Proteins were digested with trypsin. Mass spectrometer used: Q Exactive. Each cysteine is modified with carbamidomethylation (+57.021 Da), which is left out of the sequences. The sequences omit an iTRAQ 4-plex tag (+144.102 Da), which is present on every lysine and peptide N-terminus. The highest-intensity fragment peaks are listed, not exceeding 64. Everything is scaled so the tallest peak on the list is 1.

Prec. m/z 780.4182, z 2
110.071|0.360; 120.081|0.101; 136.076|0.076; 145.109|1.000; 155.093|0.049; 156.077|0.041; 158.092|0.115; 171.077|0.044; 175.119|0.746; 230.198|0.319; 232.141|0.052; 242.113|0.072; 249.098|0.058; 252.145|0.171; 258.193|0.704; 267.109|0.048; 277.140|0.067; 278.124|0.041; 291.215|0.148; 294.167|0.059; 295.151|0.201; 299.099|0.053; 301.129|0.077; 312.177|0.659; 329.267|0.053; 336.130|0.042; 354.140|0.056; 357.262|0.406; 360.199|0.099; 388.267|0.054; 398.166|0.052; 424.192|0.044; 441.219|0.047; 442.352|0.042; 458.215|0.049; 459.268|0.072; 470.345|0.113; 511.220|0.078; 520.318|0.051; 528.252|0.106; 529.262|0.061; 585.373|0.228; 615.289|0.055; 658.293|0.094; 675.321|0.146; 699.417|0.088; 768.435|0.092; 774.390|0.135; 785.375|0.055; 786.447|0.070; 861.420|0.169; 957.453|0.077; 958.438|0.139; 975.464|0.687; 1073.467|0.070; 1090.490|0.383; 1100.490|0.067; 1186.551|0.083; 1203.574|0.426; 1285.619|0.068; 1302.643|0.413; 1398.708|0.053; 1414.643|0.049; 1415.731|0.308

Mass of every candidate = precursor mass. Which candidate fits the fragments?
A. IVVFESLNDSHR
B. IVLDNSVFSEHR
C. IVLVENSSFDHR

Answer: B (IVLDNSVFSEHR). b and y ions matched to peaks: 7 for A, 17 for B and 8 for C.

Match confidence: near certain, 99%
Identified fragments: intact tag at 145.109, y1 at 175.119, b1 at 258.193, y8 at 975.464, y2 at 312.177, y10 at 1203.574, y11 at 1302.643, b2 at 357.262, y9 at 1090.490, immonium H at 110.071, a1 at 230.198, b4 at 585.373, y2-NH3 at 295.151, y7 at 861.420, y5 at 675.321, y8-NH3 at 958.438, y6 at 774.390, y1-NH3 at 158.092, b3 at 470.345, y4 at 528.252, immonium F at 120.081, y5-NH3 at 658.293, b6-H2O at 768.435, b5 at 699.417, y10-NH3 at 1186.551, y4-NH3 at 511.220, y8-H2O at 957.453, y9-NH3 at 1073.467, b6 at 786.447, y11-NH3 at 1285.619, y2-H2O at 294.167, int(EH-H2O) at 249.098, int(SEH) at 354.140, a2 at 329.267, int(EH) at 267.109, y3 at 441.219, y3-NH3 at 424.192, int(SEH-H2O) at 336.130, a3 at 442.352